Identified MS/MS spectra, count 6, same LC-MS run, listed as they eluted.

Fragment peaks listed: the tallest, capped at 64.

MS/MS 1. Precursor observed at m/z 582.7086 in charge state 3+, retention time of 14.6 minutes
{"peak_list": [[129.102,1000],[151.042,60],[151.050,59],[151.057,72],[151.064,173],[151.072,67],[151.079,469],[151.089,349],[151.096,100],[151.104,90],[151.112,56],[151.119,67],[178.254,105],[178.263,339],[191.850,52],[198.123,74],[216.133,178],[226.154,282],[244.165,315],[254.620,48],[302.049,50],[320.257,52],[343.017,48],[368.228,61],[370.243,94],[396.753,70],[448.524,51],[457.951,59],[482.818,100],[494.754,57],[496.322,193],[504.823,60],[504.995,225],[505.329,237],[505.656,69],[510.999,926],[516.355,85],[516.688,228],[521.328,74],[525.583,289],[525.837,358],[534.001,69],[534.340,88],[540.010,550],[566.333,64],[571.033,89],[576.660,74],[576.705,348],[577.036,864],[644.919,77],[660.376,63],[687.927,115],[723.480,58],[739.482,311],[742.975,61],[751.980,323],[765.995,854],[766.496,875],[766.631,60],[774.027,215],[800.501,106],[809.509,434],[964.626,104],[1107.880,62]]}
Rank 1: KSPAKAKAPKPKAAKPK - probable, 90%
Assigned peaks: [(129.10, "y1-H2O"), (198.12, "b2-H2O"), (216.13, "b2"), (226.15, "y2-H2O"), (244.17, "y2"), (368.23, "int PAKA"), (370.24, "y7(2+)"), (482.82, "y9(2+)"), (496.32, "int PAKAK"), (511.00, "y15(3+)"), (540.01, "y16(3+)"), (566.33, "b6-NH3"), (576.71, "p-H2O(3+)"), (577.04, "p-NH3(3+)"), (687.93, "b14(2+)"), (739.48, "y7"), (742.98, "b15-H2O(2+)"), (751.98, "b15(2+)"), (766.00, "y15(2+)"), (766.50, "y15(2+) isotope"), (800.50, "b16(2+)"), (809.51, "y16(2+)"), (964.63, "y9")]

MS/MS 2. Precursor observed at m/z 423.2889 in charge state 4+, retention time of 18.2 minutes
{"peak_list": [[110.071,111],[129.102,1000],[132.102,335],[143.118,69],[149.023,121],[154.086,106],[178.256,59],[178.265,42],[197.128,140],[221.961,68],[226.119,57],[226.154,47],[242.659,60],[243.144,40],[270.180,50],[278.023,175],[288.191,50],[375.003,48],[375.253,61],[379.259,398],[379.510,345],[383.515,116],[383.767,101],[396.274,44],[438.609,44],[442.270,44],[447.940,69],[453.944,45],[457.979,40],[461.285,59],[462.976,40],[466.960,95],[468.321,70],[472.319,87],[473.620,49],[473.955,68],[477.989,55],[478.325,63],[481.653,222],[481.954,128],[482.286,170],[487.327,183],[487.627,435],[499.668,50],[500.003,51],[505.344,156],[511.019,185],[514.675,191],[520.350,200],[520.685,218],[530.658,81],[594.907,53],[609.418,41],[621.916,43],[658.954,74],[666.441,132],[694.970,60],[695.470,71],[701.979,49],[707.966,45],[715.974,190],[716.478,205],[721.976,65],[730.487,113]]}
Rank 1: KNKHKRKKVKLAVL - probable, 90%
Assigned peaks: [(110.07, "immonium H"), (132.10, "y1"), (226.12, "b2-NH3"), (243.14, "b2"), (487.33, "b12(3+)"), (520.35, "b13(3+)"), (520.69, "b13(3+) isotope"), (694.97, "b11(2+)"), (695.47, "b11(2+) isotope"), (721.98, "b12-NH3(2+)"), (730.49, "b12(2+)")]

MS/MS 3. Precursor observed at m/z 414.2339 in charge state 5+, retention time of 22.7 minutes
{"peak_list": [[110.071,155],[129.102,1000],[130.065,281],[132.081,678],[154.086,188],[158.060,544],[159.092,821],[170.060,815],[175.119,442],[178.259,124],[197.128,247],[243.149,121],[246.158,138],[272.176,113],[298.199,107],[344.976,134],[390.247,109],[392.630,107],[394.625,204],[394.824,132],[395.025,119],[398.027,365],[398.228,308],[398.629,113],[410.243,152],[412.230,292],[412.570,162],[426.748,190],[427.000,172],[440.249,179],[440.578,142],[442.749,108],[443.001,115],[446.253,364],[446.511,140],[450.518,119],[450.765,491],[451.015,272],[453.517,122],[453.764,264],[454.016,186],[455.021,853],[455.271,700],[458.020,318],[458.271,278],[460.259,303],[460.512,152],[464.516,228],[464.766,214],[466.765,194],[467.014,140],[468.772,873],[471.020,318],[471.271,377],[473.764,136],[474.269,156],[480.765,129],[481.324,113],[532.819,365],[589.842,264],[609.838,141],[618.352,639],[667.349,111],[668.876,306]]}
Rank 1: WIRM[+15.9949]KTGNKIRYNSKR - secure, 99%
Assigned peaks: [(159.09, "immonium W"), (175.12, "y1"), (272.18, "a2"), (390.25, "y3"), (412.23, "y6(2+)"), (412.57, "y10(3+)"), (446.25, "y11(3+)"), (460.26, "y7-NH3(2+)"), (468.77, "y7(2+)"), (532.82, "y8(2+)"), (589.84, "y9(2+)"), (609.84, "y10-NH3(2+)"), (618.35, "y10(2+)"), (667.35, "y5"), (668.88, "y11(2+)")]

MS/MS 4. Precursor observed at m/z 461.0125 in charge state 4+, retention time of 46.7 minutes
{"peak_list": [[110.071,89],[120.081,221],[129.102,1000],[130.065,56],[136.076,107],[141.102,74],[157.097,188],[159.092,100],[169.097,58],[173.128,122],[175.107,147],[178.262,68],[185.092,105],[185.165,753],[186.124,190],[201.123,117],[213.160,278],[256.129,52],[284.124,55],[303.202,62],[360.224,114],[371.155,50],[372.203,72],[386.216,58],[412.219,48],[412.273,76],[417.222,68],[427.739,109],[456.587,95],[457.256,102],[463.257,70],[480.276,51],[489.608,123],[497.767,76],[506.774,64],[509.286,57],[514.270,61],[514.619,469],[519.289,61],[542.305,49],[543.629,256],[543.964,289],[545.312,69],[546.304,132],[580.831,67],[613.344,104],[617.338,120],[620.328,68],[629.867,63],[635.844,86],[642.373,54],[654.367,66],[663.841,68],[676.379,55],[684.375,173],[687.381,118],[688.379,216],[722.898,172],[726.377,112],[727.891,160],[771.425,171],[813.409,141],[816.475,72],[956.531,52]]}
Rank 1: VLSPADKTNVKAAWGKVG - secure, 99%
Assigned peaks: [(157.10, "y2-H2O"), (159.09, "immonium W"), (175.11, "y2"), (185.17, "a2"), (213.16, "b2"), (256.13, "int SPA"), (284.12, "int PAD"), (303.20, "y3"), (360.22, "y4"), (371.16, "int SPAD"), (372.20, "int WGK"), (386.22, "y15(4+)"), (412.22, "int PADK"), (457.26, "int KAAW"), (514.62, "y15(3+)"), (543.63, "y16(3+)"), (543.96, "y16(3+) isotope"), (546.30, "y5"), (617.34, "y6"), (629.87, "y12(2+)"), (687.38, "y13(2+)"), (688.38, "y7"), (722.90, "y14(2+)"), (771.43, "y15(2+)"), (816.48, "y8")]

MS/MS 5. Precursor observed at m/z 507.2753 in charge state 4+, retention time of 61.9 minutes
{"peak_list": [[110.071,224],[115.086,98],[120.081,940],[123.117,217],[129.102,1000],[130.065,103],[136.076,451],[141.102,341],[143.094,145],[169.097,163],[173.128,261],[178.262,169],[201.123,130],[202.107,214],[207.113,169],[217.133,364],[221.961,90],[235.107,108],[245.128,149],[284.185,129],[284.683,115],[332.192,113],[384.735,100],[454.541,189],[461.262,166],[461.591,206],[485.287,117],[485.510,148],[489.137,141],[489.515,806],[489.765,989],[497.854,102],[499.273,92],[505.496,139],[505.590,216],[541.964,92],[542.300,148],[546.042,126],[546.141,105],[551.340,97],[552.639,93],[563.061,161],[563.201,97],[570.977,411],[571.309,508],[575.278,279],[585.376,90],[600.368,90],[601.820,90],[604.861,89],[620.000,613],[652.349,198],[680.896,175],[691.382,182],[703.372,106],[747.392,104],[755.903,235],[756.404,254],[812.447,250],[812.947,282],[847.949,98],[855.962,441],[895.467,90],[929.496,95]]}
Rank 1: APFSLEYRVFLKNEKGQ - secure, 99%
Assigned peaks: [(120.08, "immonium F"), (136.08, "immonium Y"), (141.10, "a2"), (169.10, "b2"), (332.19, "y3"), (461.26, "y11(3+)"), (489.52, "y16(4+)"), (489.77, "y16(4+) isotope"), (541.96, "y13(3+)"), (542.30, "y13(3+) isotope"), (570.98, "y14(3+)"), (571.31, "y14(3+) isotope"), (575.28, "y5"), (620.00, "y15(3+)"), (652.35, "y16(3+)"), (691.38, "y11(2+)"), (703.37, "y6"), (747.39, "y12-NH3(2+)"), (755.90, "y12(2+)"), (756.40, "y12(2+) isotope"), (812.45, "y13(2+)"), (812.95, "y13(2+) isotope"), (847.95, "b14(2+)"), (855.96, "y14(2+)"), (929.50, "y15(2+)")]

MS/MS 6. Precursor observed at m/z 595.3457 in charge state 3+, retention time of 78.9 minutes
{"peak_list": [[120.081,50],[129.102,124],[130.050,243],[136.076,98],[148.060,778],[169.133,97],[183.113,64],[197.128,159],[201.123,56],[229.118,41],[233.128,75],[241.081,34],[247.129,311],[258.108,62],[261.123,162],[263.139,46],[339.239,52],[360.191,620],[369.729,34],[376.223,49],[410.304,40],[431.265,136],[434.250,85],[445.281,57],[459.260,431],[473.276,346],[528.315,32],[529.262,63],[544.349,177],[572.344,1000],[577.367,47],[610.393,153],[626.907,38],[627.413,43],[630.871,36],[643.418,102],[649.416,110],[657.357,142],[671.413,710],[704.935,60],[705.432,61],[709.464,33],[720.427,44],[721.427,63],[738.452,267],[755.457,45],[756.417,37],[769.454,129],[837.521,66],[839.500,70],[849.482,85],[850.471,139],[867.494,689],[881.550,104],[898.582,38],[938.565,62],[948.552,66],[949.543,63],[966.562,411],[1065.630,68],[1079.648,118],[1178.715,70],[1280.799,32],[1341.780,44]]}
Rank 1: VPYVIVPLKTGLQEVE - secure, 99%
Assigned peaks: [(130.05, "y1-H2O"), (136.08, "immonium Y"), (148.06, "y1"), (169.13, "a2"), (197.13, "b2"), (229.12, "y2-H2O"), (233.13, "int PY-CO"), (247.13, "y2"), (258.11, "int QE"), (261.12, "int PY"), (263.14, "int YV"), (339.24, "int PLK"), (360.19, "b3"), (376.22, "int YVI"), (431.27, "a4"), (459.26, "b4"), (473.28, "int PYVI"), (544.35, "a5"), (572.34, "b5"), (610.39, "int PLKTGL"), (643.42, "a6"), (671.41, "b6"), (704.94, "b13(2+)"), (705.43, "b13(2+) isotope"), (769.45, "b14(2+)"), (881.55, "b8"), (1280.80, "b12")]

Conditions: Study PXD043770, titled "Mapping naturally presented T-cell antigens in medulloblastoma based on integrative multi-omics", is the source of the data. The material is from Homo sapiens. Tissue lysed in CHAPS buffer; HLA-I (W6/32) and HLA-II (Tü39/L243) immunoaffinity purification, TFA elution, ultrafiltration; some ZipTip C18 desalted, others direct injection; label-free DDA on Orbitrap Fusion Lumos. The sample: material: brain tumor tissue; clinical group: medulloblastoma; extract: HLA class II immunoprecipitation (Tü39 and L243). Data were acquired on peptides that had not been treated with a protease. The instrument was Orbitrap Fusion Lumos, and the fragmentation method was HCD.